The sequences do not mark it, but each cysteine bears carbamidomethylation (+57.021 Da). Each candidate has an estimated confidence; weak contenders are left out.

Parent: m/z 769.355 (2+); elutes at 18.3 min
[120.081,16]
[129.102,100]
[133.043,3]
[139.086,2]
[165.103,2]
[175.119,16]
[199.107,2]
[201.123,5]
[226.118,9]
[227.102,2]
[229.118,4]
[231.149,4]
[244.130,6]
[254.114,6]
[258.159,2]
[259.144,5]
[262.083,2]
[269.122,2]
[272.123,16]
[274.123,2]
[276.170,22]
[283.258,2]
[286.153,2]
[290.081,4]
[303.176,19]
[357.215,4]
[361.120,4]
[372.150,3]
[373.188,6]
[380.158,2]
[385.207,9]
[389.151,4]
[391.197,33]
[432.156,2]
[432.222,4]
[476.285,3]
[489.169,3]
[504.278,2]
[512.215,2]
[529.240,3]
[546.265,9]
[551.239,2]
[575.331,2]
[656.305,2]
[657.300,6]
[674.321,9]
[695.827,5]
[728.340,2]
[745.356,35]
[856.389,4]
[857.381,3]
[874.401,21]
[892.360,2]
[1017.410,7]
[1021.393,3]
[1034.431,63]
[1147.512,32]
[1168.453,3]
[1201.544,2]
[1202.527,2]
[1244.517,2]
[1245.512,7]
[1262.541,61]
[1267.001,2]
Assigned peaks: 120.081 is Imm-F | 133.043 is Imm-C(cam) | 175.119 is y1 | 201.123 is int. DI-CO | 229.118 is int. DI | 244.130 is int. KD | 258.159 is b2-H2O | 259.144 is b2-NH3 | 262.083 is int. CE-CO | 274.123 is int. IC | 276.170 is b2 | 286.153 is y2-NH3 | 290.081 is int. CE | 303.176 is y2 | 357.215 is int. KDI | 361.120 is int. CEA | 372.150 is int. QNE | 389.151 is int. DIC | 391.197 is b3 | 432.222 is y3 | 476.285 is a4 | 504.278 is b4 | 529.240 is y4-NH3 | 546.265 is y4 | 656.305 is y5-H2O | 657.300 is y5-NH3 | 674.321 is y5 | 695.827 is y11^2 | 745.356 is y6 | 856.389 is y7-H2O | 857.381 is y7-NH3 | 874.401 is y7 | 1017.410 is y8-NH3 | 1034.431 is y8 | 1147.512 is y9 | 1245.512 is y10-NH3 | 1262.541 is y10
Peptide call: FKDICEAQNEQR (prob. 99%)
PTMs: only the fixed ones; Molecular formula: C63H100N20O23S; Backbone bonds with an ion: 11 of 11; Stretches of unproven order: none

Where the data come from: Conditions of this sample: run type: standard. Fragmentation technique: HCD. The peptides are synthetic standards.